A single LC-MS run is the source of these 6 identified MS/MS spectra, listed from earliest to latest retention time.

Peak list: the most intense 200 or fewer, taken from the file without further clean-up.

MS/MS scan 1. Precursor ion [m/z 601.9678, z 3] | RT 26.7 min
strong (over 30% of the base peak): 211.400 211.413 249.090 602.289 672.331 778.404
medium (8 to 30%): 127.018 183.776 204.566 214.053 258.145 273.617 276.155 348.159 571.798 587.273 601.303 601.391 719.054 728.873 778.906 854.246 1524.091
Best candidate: TM(+15.99)VINSPQGLREAN(+0.98)EK
How sure: strong, 85%
Chemical formula: C74H126N22O28S | Monoisotopic mass: 1802.8833 Da | Bonds covered: 5 of 15 | Protein match: Glutathione synthetase (gshB, P73493)
Matched peaks: 249.090 b2, 258.145 y2-H2O, 276.155 y2, 348.159 b3, 571.798 y10++, 672.331 y12++, 728.873 y13++, 778.404 y14++, 778.906 y14++ 13C

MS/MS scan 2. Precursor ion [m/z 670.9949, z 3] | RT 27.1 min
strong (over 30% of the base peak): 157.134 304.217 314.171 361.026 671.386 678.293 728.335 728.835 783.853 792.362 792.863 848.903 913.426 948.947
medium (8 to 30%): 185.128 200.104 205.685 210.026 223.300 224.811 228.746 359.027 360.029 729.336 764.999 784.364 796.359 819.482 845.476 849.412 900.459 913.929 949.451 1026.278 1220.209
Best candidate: IAEIQGEYSDRPQQGYR via the M+1 peak
How sure: strong, 90%
Chemical formula: C86H132N26O30 | Monoisotopic mass: 2008.9603 Da | Bonds covered: 5 of 16 | Protein match: CRISPR-associated helicase Cas3 (slr7010, Q6ZEI8)
Matched peaks: 157.134 a2, 185.128 b2, 314.171 b3, 728.335 y12++, 728.835 y12++ 13C, 729.336 y12++ 13C2, 783.853 y13-NH3++, 792.362 y13++, 792.863 y13++ 13C, 848.903 y14++, 849.412 y14++ 13C, 913.426 y15++, 913.929 y15++ 13C, 948.947 y16++, 949.451 y16++ 13C

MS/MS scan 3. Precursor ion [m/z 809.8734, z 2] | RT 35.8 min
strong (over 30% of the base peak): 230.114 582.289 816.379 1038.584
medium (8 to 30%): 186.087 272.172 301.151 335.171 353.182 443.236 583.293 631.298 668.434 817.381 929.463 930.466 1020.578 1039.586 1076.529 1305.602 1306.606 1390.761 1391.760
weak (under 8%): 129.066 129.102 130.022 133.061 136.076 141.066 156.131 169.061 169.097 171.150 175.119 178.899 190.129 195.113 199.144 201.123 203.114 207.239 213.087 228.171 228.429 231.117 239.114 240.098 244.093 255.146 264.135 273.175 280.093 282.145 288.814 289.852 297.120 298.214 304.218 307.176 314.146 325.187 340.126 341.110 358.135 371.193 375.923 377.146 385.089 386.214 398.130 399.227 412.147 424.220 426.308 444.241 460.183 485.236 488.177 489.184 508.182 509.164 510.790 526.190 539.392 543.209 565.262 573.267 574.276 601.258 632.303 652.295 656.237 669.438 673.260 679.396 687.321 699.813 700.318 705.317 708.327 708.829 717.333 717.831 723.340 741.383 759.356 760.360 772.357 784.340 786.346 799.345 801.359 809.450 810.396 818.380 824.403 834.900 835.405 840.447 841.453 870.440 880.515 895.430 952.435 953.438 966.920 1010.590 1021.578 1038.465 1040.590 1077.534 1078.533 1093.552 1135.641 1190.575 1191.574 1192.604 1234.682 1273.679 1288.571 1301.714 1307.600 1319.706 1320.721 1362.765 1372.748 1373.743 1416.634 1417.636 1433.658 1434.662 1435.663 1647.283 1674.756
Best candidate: GQQN(+0.98)NFLGQGMGNPR
How sure: very strong, 98%
Chemical formula: C66H103N23O23S | Monoisotopic mass: 1617.7318 Da | Bonds covered: 13 of 14 | Protein match: ATP-dependent zinc metalloprotease FtsH 4 (ftsH4, P73437)
Matched peaks: 169.061 b2-NH3, 175.119 y1, 186.087 b2, 255.146 y2-NH3, 272.172 y2, 273.175 y2 13C, 297.120 b3-NH3, 314.146 b3, 358.135 int QN(+0.98)N, 377.146 int N(+0.98)NF, 386.214 y3, 412.147 b4-NH3, 443.236 y4, 444.241 y4 13C, 526.190 b5-NH3, 574.276 y5, 631.298 y6, 632.303 y6 13C, 673.260 b6-NH3, 717.333 y13++, 717.831 y13++ 13C, 759.356 y7, 760.360 y7 13C, 786.346 b7-NH3, 799.345 y8-NH3, 801.359 precursor-NH3++, 816.379 y8, 817.381 y8 13C, 818.380 y8 13C2, 929.463 y9, 930.466 y9 13C, 1076.529 y10, 1077.534 y10 13C, 1078.533 y10 13C2, 1190.575 y11, 1191.574 y11 13C, 1288.571 y12-NH3, 1305.602 y12, 1306.606 y12 13C, 1307.600 y12 13C2, 1416.634 y13-NH3, 1417.636 y13-NH3 13C, 1433.658 y13, 1434.662 y13 13C, 1435.663 y13 13C2

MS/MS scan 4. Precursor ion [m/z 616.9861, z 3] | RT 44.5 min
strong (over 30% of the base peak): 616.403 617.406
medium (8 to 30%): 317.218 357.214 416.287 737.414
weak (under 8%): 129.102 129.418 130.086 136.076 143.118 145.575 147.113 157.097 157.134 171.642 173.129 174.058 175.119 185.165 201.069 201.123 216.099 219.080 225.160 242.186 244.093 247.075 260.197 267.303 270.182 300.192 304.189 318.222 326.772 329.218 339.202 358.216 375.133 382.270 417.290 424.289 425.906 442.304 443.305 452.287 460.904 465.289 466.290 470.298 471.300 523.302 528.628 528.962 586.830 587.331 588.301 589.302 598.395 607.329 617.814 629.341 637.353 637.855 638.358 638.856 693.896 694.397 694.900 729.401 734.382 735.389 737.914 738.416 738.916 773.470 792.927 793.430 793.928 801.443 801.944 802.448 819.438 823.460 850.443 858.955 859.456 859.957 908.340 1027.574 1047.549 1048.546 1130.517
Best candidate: MDQSLTQDRPLAAVFR via the M+1 peak
How sure: very strong, 99%
Chemical formula: C79H130N24O25S | Monoisotopic mass: 1846.9360 Da | Bonds covered: 9 of 15 | Protein match: Global nitrogen regulator (ntcA, P33779)
Matched peaks: 175.119 y1, 219.080 a2, 247.075 b2, 375.133 b3, 452.287 int PLAAV, 465.289 y8++, 586.830 y10++, 587.331 y10++ 13C, 637.353 y11++, 637.855 y11++ 13C, 638.358 y11++ 13C2, 638.856 y11++ 13C3, 693.896 y12++, 694.397 y12++ 13C, 694.900 y12++ 13C2, 737.414 y13++, 737.914 y13++ 13C, 738.416 y13++ 13C2, 738.916 y13++ 13C3, 773.470 y7, 792.927 y14-NH3++, 793.430 y14-NH3++ 13C, 793.928 y14-NH3++ 13C2, 801.443 y14++, 801.944 y14++ 13C, 802.448 y14++ 13C2, 850.443 y15-NH3++, 858.955 y15++, 859.456 y15++ 13C, 859.957 y15++ 13C2, 1027.574 y9-NH3

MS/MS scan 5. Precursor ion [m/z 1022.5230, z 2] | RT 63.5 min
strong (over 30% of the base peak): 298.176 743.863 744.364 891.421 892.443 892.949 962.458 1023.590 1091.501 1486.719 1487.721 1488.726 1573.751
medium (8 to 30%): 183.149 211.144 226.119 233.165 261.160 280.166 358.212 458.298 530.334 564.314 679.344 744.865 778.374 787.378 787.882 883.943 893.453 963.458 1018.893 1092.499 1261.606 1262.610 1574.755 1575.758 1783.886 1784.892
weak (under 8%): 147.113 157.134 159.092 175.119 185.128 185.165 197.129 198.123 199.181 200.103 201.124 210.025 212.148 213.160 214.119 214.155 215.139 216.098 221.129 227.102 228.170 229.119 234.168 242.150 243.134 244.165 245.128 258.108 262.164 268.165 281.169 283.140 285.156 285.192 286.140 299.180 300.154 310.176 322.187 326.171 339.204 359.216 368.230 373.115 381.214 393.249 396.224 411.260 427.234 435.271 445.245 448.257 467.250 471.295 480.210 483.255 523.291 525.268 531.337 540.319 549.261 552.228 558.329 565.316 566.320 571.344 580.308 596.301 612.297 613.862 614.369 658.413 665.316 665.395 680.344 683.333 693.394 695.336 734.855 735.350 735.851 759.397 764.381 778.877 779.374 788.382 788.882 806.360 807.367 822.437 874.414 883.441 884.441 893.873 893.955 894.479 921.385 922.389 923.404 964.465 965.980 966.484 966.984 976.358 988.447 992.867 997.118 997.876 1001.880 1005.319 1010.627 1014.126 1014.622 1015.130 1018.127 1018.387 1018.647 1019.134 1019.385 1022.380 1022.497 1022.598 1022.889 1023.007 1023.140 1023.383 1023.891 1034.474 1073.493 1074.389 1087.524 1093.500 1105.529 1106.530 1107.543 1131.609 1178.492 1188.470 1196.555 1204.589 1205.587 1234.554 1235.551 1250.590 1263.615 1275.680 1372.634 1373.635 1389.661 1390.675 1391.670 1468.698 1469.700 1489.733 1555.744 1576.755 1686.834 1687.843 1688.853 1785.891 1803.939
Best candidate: LFPLSPQGLEAPDDEIFR
How sure: very strong, 99%
Chemical formula: C94H142N22O29 | Monoisotopic mass: 2043.0313 Da | Bonds covered: 16 of 17 | Protein match: ATP synthase gamma chain (atpG, P17253) | Specificity: one end was not made by the enzyme
Matched peaks: 175.119 y1, 183.149 int PL-CO, 198.123 int PQ-CO, 201.124 int LS, 211.144 int PL, 212.148 int PL 13C, 215.139 int LE-CO, 226.119 int PQ, 233.165 a2, 234.168 a2 13C, 243.134 int LE, 245.128 int FP, 261.160 b2, 262.164 b2 13C, 280.166 int PLS-H2O, 281.169 int PLS-H2O 13C, 283.140 int PQG, 298.176 int PLS, 299.180 int PLS 13C, 300.154 int GLE, 322.187 y2, 358.212 b3, 359.216 b3 13C, 396.224 int PQGL, 435.271 y3, 445.245 int FPLS, 471.295 b4, 523.291 int PLSPQ, 525.268 int PQGLE, 530.334 a5, 531.337 a5 13C, 540.319 b5-H2O, 558.329 b5, 564.314 y4, 565.316 y4 13C, 566.320 y4 13C2, 580.308 int PLSPQG, 596.301 int PQGLEA, 679.344 y5, 680.344 y5 13C, 695.336 y12++, 734.855 y13-H2O++, 735.350 y13-NH3++, 735.851 y13-NH3++ 13C, 743.863 y13++, 744.364 y13++ 13C, 744.865 y13++ 13C2, 778.374 y14-H2O++, 778.877 y14-H2O++ 13C, 779.374 y14-H2O++ 13C2, 787.378 y14++, 787.882 y14++ 13C, 788.382 y14++ 13C2, 788.882 y14++ 13C3, 883.441 y16-H2O++, 883.943 y16-H2O++ 13C, 884.441 y16-H2O++ 13C2, 891.421 y7, 892.443 y16++, 892.949 y16++ 13C, 893.453 y16++ 13C2, 893.955 y16++ 13C3, 962.458 y8, 963.458 y8 13C, 964.465 y8 13C2, 965.980 y17++, 966.484 y17++ 13C, 966.984 y17++ 13C2, 1073.493 y9-H2O, 1091.501 y9, 1092.499 y9 13C, 1093.500 y9 13C2, 1204.589 y10, 1205.587 y10 13C, 1261.606 y11, 1262.610 y11 13C, 1263.615 y11 13C2, 1372.634 y12-NH3, 1373.635 y12-NH3 13C, 1389.661 y12, 1390.675 y12 13C, 1391.670 y12 13C2, 1468.698 y13-H2O, 1469.700 y13-NH3, 1486.719 y13, 1487.721 y13 13C, 1488.726 y13 13C2, 1489.733 y13 13C3, 1555.744 y14-H2O, 1573.751 y14, 1574.755 y14 13C, 1575.758 y14 13C2, 1576.755 y14 13C3, 1686.834 y15, 1687.843 y15 13C, 1688.853 y15 13C2, 1783.886 y16, 1784.892 y16 13C, 1785.891 y16 13C2

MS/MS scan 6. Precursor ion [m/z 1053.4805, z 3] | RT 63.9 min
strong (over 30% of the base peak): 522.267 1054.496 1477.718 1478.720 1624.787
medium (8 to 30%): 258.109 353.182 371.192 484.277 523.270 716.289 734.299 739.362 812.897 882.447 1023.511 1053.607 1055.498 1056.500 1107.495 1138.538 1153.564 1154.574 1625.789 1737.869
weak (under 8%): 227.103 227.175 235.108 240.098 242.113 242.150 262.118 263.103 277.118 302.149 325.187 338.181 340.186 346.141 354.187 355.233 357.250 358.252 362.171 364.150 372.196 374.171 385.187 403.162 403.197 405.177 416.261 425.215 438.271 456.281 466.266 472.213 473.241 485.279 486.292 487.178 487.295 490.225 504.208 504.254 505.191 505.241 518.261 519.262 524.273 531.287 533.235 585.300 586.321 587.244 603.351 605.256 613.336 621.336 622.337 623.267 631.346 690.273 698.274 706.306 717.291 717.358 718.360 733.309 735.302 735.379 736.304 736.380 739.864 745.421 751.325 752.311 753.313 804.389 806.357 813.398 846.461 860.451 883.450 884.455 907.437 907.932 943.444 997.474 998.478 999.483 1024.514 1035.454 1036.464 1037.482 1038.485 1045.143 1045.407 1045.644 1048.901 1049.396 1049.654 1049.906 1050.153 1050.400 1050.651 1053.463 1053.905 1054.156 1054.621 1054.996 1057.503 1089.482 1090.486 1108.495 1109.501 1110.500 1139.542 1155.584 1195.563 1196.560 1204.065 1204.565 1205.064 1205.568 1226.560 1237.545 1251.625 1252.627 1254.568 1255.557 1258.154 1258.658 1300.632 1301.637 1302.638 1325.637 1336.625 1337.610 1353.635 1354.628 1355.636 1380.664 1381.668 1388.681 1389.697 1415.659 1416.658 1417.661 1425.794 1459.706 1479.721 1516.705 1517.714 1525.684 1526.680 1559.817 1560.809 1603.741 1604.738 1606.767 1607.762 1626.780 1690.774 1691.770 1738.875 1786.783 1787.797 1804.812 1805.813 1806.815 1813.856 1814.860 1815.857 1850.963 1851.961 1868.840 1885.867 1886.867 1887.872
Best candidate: N(+0.98)FTGTTEPGFTSINSSTDFVGDFNVPSYR
How sure: strong, 95%
Chemical formula: C140H200N34O50 | Monoisotopic mass: 3157.4153 Da | Bonds covered: 18 of 28 | Protein match: Photosystem II extrinsic protein O (psbO, P10549)
Matched peaks: 235.108 a2, 263.103 b2, 302.149 int PGF, 338.181 y2, 346.141 b3-H2O, 362.171 int DFV, 364.150 b3, 403.162 b4-H2O, 403.197 int PGFT, 425.215 y3, 504.208 b5-H2O, 504.254 y4-H2O, 505.191 b5-NH3, 505.241 y4-NH3, 522.267 y4, 523.270 y4 13C, 524.273 y4 13C2, 605.256 b6-H2O, 621.336 y5, 622.337 y5 13C, 623.267 b6, 734.299 b7-H2O, 735.302 b7-H2O 13C, 735.379 y6, 736.304 b7-H2O 13C2, 736.380 y6 13C, 752.311 b7, 753.313 b7 13C, 882.447 y7, 883.450 y7 13C, 884.455 y7 13C2, 997.474 y8, 998.478 y8 13C, 999.483 y8 13C2, 1153.564 y10, 1154.574 y10 13C, 1155.584 y10 13C2, 1204.065 y22++, 1204.565 y22++ 13C, 1205.064 y22++ 13C2, 1205.568 y22++ 13C3, 1300.632 y11, 1301.637 y11 13C, 1302.638 y11 13C2, 1354.628 b13, 1355.636 b13 13C, 1415.659 y12, 1416.658 y12 13C, 1417.661 y12 13C2, 1516.705 y13, 1517.714 y13 13C, 1603.741 y14, 1604.738 y14 13C, 1690.774 y15, 1691.770 y15 13C, 1804.812 y16, 1805.813 y16 13C, 1806.815 y16 13C2

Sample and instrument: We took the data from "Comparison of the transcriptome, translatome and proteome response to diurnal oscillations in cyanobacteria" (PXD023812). The sample is from Synechocystis sp. PCC 6803 substr. GT-I. Recorded for this sample: strain: PCC 6803 substrain GT-I; material: cells; medium: BG-11; setting: turbidostat photobioreactor, artificial day-night light regime, 7% CO2. Cleaved with trypsin. Note that the data were acquired on Q Exactive HF with HCD fragmentation.